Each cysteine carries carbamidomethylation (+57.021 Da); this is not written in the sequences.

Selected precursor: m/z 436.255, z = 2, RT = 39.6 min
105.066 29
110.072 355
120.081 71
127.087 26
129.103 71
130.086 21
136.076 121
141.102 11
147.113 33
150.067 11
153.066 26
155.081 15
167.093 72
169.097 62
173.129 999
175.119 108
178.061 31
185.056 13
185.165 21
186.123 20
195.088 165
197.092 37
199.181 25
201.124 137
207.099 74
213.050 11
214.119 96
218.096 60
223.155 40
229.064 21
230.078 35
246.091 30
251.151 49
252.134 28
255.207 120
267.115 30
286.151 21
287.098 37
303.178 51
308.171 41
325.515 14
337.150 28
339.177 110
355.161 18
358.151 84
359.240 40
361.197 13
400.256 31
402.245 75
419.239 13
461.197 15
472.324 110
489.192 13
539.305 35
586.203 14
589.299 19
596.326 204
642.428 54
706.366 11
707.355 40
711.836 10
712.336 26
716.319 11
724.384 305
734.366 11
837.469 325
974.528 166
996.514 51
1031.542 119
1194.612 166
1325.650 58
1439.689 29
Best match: DNGLLLAR, 90%
Chemical formula: C37H66N12O12 | Monoisotopic mass: 870.4923 Da | Explained intensity: 7% | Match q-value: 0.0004 | Source protein: Phosphoribosyl transferase (TPE_1940, S6A8U0) | Protein positions: 12-19 | Observed mass: 870.495 Da
Fragment assignments:
175.119 → y1
213.050 → b2-NH3
230.078 → b2
287.098 → b3
359.240 → y3
472.324 → y4
642.428 → y6
Another precursor seems to contribute: SIVNMYGHLQGHVQR, 4+, precursor 435.48. Ions: b2 201.124, y2 303.178, y3 402.245, y4 539.305, y5 596.326, y6 724.384, y7 837.469, y8 974.528, y9 1031.542, y10 1194.612, y11 1325.650, y12 1439.689

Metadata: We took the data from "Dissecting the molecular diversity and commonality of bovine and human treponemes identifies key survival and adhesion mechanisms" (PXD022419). Sample details: organism: Treponema pedis; material: cell pellet. The protein sample was treated with trypsin for digestion. Acquisition was done on Q Exactive.